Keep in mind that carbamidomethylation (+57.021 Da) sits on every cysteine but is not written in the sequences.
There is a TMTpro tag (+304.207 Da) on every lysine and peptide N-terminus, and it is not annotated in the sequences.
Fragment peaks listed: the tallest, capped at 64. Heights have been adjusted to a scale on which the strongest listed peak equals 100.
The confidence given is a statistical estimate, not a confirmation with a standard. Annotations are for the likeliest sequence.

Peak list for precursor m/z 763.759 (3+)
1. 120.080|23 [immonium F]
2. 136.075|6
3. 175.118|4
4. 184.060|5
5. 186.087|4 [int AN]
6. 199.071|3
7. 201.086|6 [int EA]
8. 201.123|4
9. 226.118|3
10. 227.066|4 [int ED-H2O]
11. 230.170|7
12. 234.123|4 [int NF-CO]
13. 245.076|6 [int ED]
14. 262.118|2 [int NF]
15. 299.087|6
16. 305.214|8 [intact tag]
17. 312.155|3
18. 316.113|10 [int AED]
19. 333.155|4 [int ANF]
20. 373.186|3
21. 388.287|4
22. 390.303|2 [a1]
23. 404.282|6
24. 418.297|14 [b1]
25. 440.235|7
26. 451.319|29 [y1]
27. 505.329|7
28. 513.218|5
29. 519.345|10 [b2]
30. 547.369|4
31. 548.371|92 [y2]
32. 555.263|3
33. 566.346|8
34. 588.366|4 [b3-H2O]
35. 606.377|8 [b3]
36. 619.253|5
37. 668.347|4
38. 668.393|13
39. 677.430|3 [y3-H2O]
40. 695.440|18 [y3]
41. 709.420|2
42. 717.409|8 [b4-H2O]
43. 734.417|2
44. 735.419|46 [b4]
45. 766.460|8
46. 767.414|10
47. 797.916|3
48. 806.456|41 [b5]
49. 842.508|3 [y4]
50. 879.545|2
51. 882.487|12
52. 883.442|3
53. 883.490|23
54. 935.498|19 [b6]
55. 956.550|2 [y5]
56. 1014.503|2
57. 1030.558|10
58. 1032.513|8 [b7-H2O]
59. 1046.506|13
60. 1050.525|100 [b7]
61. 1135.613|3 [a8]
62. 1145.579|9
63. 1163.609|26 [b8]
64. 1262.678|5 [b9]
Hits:
1) ITSEAEDLVANFFPK [99%]
Intensity explained: 71% | Cleavages seen: 14 of 14 | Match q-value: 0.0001 | Organism: Mus musculus | Neutral mass: 2288.255 Da | Stretches of unproven order: none
Looks chimeric with: VTYVDFLVYDVLDQHR, 3+, precursor 762.74. Ions: 175.118 = y1; 440.235 = y3; 505.329 = b2; 555.263 = y4; 668.347 = y5; 668.393 = b3; 767.414 = y6; 882.487 = b5

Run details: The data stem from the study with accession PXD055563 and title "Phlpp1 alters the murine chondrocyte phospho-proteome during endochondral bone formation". The sample was obtained from Mus musculus. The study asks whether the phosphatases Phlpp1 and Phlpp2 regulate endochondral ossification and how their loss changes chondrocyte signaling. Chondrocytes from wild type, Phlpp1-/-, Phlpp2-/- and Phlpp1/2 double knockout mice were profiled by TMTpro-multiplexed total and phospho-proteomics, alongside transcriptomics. Sample details: material: chondrocytes; extract: total protein (unenriched); fraction: 10. Proteins were cut into peptides with trypsin. Data acquired on Orbitrap Fusion Lumos.